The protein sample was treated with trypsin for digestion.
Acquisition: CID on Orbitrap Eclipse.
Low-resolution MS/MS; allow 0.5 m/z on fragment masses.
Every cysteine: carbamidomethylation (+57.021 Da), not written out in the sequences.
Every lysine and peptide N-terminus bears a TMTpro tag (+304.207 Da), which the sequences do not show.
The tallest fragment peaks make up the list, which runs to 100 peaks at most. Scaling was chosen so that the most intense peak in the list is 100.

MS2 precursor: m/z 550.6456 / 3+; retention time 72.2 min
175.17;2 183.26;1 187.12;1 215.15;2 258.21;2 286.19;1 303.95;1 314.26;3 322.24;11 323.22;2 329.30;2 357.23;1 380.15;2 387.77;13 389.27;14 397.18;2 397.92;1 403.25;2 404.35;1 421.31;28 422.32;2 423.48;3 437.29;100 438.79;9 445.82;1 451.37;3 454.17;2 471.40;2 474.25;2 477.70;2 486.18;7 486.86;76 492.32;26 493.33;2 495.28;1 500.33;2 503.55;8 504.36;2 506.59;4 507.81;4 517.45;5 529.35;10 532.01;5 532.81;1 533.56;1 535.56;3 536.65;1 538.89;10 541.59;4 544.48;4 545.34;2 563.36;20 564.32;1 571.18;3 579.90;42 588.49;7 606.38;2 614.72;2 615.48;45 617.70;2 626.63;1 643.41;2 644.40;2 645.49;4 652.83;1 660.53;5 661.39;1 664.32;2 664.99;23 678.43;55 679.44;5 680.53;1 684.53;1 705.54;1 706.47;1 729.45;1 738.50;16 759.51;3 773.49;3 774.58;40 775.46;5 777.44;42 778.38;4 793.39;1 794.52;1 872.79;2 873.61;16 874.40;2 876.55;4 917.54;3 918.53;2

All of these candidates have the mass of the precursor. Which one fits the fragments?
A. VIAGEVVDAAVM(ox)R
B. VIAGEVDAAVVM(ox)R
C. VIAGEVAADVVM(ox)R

The answer is VIAGEVVDAAVM(ox)R, option A. Ion matches (b and y): 18 for A, 15 for B and 16 for C.

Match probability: 99%
Fragment matches:
  322.24 y2
  387.77 b5++
  389.27 y7++
  403.25 y3-H2O
  421.31 y3
  422.32 y3 iso1
  437.29 b6++
  438.79 y8++
  486.86 b7++
  492.32 y4
  493.33 y4 iso1
  503.55 y9++
  517.45 b2
  532.01 y10++
  544.48 b8++
  563.36 y5
  564.32 y5 iso1
  579.90 b9++
  588.49 b3
  615.48 b10++
  645.49 b4
  664.99 b11++
  678.43 y6
  679.44 y6 iso1
  738.50 b12++
  759.51 y7-H2O
  774.58 b5
  775.46 b5 iso1
  777.44 y7
  778.38 y7 iso1
  873.61 b6
  876.55 y8